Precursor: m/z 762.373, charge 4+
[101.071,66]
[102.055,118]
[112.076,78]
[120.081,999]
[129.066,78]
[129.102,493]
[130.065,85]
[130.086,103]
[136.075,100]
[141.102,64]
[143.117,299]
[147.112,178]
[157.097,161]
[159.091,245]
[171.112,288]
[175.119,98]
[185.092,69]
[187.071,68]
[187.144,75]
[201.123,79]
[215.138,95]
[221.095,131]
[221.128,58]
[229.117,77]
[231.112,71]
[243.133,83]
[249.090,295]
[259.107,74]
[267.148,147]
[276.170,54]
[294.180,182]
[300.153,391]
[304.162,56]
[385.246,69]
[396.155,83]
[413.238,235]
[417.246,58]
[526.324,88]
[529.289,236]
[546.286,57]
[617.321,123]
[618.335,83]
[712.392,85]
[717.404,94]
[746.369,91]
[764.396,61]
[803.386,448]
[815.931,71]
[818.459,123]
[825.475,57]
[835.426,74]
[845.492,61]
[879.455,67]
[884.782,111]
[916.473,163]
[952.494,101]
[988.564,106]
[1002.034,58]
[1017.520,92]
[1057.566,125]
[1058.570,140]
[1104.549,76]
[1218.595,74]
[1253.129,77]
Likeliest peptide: M[Oxidation]TFFSDGELVFKDIVEDPDKFYIFK [90%]
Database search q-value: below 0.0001
Observed mass: 3045.463 Da
Order not fixed by the main ion series: M1-T2, S5-E8, F11-D17, P18-D19, F21-I23
Annotated peaks:
[101.071,66] ?
[102.055,118] immonium E
[112.076,78] ?
[120.081,999] immonium F
[129.066,78] ?
[129.102,493] y1-H2O+
[130.065,85] ?
[130.086,103] y1-NH3+
[136.075,100] immonium Y
[141.102,64] ?
[143.117,299] ?
[147.112,178] y1+
[157.097,161] ?
[159.091,245] ?
[171.112,288] ?
[175.119,98] ?
[185.092,69] b2-CH4SO+
[187.071,68] ?
[187.144,75] ?
[201.123,79] ?
[215.138,95] ?
[221.095,131] a2+
[221.128,58] ?
[229.117,77] ?
[231.112,71] ?
[243.133,83] ?
[249.090,295] b2+
[259.107,74] ?
[267.148,147] ?
[276.170,54] y2-H2O+
[294.180,182] y2+
[300.153,391] int GEL
[304.162,56] ?
[385.246,69] ?
[396.155,83] b3+
[413.238,235] ?
[417.246,58] ?
[526.324,88] ?
[529.289,236] y8++
[546.286,57] ?
[617.321,123] ?
[618.335,83] ?
[712.392,85] ?
[717.404,94] y5+
[746.369,91] ?
[764.396,61] int PDKFYI
[803.386,448] ?
[815.931,71] ?
[818.459,123] ?
[825.475,57] ?
[835.426,74] y21+++
[845.492,61] y6+
[879.455,67] ?
[884.782,111] ?
[916.473,163] ?
[952.494,101] y15++
[988.564,106] ?
[1002.034,58] y16++
[1017.520,92] ?
[1057.566,125] y8+
[1058.570,140] y17++
[1104.549,76] ?
[1218.595,74] ?
[1253.129,77] ?

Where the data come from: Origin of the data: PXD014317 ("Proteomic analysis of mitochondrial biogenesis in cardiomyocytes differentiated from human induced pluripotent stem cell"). The study's record names Homo sapiens and Mus musculus. Sample details: material: heart; time: adult (90 days); extract: mitochondria-enriched protein extract. Enzyme: trypsin. Tandem mass spectra were obtained on Q Exactive.